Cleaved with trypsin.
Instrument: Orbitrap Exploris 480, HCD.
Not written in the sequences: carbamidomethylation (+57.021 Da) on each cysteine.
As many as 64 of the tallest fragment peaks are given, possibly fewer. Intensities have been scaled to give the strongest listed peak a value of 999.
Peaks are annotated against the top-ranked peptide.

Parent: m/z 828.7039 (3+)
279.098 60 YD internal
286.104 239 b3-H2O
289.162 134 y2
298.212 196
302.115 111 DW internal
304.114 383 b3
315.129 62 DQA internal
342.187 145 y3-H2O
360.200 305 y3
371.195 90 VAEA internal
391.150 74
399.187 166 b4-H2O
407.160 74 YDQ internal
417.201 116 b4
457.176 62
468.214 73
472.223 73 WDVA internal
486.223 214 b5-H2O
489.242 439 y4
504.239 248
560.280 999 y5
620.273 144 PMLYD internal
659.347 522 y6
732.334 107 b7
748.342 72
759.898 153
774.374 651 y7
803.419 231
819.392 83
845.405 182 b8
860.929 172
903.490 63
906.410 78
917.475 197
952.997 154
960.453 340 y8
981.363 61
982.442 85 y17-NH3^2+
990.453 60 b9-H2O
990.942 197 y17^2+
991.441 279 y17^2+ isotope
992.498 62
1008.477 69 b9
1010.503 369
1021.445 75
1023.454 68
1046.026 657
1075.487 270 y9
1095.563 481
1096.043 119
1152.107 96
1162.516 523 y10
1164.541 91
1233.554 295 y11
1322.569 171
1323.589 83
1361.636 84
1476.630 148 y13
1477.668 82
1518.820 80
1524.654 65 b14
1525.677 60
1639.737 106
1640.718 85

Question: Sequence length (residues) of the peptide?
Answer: Residues: 22.

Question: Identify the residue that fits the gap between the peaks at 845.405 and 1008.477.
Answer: The spacing of 163.072 matches tyrosine (Y), whose residue mass is 163.063.

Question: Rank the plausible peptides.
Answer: SDTLSPMLYDQASDWDVAEANR
Match confidence: secure, 99%
Next best: -